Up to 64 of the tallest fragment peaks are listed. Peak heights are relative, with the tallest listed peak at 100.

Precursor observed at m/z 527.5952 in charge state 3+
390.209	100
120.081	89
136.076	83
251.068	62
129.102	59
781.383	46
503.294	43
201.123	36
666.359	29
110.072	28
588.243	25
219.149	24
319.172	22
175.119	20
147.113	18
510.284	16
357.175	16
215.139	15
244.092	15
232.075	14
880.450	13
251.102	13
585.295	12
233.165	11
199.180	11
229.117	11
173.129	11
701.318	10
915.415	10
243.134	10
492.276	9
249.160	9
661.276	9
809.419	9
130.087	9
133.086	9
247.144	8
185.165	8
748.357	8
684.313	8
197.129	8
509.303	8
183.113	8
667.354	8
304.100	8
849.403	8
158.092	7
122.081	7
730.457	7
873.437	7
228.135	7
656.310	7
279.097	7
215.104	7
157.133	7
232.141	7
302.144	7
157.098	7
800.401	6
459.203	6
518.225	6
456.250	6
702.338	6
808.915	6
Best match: AC(cam)LNELVDYIASGR [99%]
Mods: carbamidomethylation on C2
Chemical formula: C67H109N19O23S
Precursor error: -1.7 ppm
Explained intensity: 48%
Cleavages seen: 11 of 13
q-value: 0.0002
Order taken from the database: A1-C2, L3-N4
Assignments: 136.076 is Imm-Y, 158.092 is y1-17, 175.119 is y1, 215.104 is int(VD), 215.139 is int(EL-28), 228.135 is int(LN), 232.075 is b2, 232.141 is y2, 243.134 is int(EL), 244.092 is int(NE), 251.102 is int(DY-28), 279.097 is int(DY), 302.144 is y3-17, 319.172 is y3, 357.175 is int(LNE), 390.209 is y4, 459.203 is b4, 503.294 is y5, 588.243 is b5, 666.359 is y6, 684.313 is b6-17, 701.318 is b6, 781.383 is y7, 800.401 is b7, 880.450 is y8, 915.415 is b8

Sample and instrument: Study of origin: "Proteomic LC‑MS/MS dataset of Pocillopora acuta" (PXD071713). The sample analysed here came from Pocillopora acuta. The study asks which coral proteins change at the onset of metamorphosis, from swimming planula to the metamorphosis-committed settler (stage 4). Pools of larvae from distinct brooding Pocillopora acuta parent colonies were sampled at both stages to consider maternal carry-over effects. Conditions of this sample: material: whole larvae (pool of 10); time: planula larva. enzyme=trypsin. For these measurements the instrument was Q Exactive HF and fragmentation was done by HCD.